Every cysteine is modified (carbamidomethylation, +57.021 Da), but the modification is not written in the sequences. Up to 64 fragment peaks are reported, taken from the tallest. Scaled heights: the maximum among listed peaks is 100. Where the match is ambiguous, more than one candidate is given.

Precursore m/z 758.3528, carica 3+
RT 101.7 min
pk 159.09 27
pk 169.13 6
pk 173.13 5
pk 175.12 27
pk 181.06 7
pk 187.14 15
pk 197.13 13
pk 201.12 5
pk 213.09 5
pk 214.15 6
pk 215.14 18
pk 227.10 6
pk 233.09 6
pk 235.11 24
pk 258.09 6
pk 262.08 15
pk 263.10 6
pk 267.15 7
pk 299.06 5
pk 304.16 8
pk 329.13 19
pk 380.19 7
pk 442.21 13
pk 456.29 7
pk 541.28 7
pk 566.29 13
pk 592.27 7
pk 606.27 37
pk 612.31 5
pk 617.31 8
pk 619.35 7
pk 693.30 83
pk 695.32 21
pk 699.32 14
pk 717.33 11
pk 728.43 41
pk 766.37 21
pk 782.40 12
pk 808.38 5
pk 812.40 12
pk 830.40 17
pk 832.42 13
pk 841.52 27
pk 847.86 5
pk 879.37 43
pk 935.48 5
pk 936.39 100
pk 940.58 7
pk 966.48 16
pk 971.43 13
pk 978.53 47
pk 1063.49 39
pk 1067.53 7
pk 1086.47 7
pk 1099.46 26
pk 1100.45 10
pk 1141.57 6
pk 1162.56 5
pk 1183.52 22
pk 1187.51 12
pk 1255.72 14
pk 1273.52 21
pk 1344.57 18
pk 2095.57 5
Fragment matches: 159.09 is imm W, 175.12 is y1, 187.14 is a2, 197.13 is b2-H2O, 215.14 is b2, 258.09 is internal PC, 304.16 is y2, 329.13 is internal PCA, 442.21 is internal PCAL, 541.28 is internal PCALV, 606.27 is y5, 693.30 is y6, 699.32 is b7-H2O, 717.33 is b7, 812.40 is b8-H2O, 830.40 is b8, 879.37 is y7, 936.39 is y8, 1099.46 is y9, 1273.52 is y11, 1344.57 is y12
Peptide: LTSSPCALVASSYGWSGNMER, 99%
Molecular formula: C96H149N27O33S2 | Neutral mass: 2272.037 Da | Residues the ladder does not order: L1-T2, S3-A7, G17-M19

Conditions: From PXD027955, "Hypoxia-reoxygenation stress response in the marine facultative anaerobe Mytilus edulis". Origin (species): Mytilus edulis. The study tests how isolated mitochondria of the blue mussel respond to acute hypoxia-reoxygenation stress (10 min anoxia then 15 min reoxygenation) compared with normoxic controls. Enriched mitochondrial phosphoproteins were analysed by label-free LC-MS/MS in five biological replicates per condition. The sample: material: digestive gland mitochondria; extract: phosphoprotein enrichment; treatment: hypoxia-reoxygenation (10 min anoxia, 15 min reoxygenation). Peptides were generated by digestion with trypsin. Spectra from Q Exactive.